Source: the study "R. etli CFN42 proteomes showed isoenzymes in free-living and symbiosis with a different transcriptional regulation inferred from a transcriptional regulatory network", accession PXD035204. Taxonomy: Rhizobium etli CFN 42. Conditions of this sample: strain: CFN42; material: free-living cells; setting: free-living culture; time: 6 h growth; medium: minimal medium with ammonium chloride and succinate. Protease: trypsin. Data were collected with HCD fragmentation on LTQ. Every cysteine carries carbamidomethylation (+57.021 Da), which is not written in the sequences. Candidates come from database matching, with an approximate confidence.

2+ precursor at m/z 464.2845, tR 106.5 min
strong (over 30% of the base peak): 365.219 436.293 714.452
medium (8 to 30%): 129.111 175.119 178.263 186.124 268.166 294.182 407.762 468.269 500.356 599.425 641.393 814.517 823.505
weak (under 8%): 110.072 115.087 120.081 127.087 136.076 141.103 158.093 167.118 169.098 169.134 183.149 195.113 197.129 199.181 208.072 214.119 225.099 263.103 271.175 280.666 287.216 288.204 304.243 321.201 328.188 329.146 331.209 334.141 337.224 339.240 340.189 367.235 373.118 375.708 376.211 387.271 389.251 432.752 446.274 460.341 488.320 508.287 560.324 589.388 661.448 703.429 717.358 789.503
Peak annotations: 714.452 (y6), 186.124 (a2), 175.119 (y1), 599.425 (y5), 500.356 (y4), 214.119 (b2), 387.271 (y3), 329.146 (b3), 288.204 (y2), 158.093 (y1-NH3), 328.188 (internal DVL), 271.175 (y2-NH3)
Leading candidate: NVDVLVLR (confidence 0.99)
Molecular formula: C41H74N12O12 | Precursor error: -0.5 ppm | Intensity explained: 24% | Backbone bonds with an ion: 6 of 7 | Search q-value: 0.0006 | From protein: Two-component response regulator protein (drrA, Q2K8C4) | Protein's organism: Rhizobium etli | Measured neutral mass: 926.554 Da | Residues the ladder does not order: N1-V2